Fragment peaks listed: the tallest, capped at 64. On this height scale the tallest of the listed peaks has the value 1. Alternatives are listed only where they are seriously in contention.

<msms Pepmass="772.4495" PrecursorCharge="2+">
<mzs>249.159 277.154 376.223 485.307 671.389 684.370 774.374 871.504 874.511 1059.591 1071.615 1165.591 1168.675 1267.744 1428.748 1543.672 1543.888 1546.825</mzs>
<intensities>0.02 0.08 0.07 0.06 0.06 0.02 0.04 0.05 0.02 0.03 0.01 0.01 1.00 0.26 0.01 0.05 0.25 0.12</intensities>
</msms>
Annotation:
249.16 a2
277.15 b2
376.22 b3
485.31 y4
671.39 y5
684.37 internal PK[Lactyl]SLW
871.50 y7
1059.59 b8
1071.62 y8
1168.68 y9
1267.74 y10
1543.89 parent
First choice: LYVPK[Lactyl]SLWPQIK
How sure: more likely than not, 75%
Alternatives: something unlisted - less likely, 25%
Precursor neutral mass: 1542.884 Da

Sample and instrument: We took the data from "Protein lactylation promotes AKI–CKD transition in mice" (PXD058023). Sample: Mus musculus. Sample details: material: kidney. The sample was digested using trypsin. Acquisition instrument: timsTOF Pro. These are deconvoluted peaks, so an ion of higher charge, the precursor included, can appear at its 1+ m/z.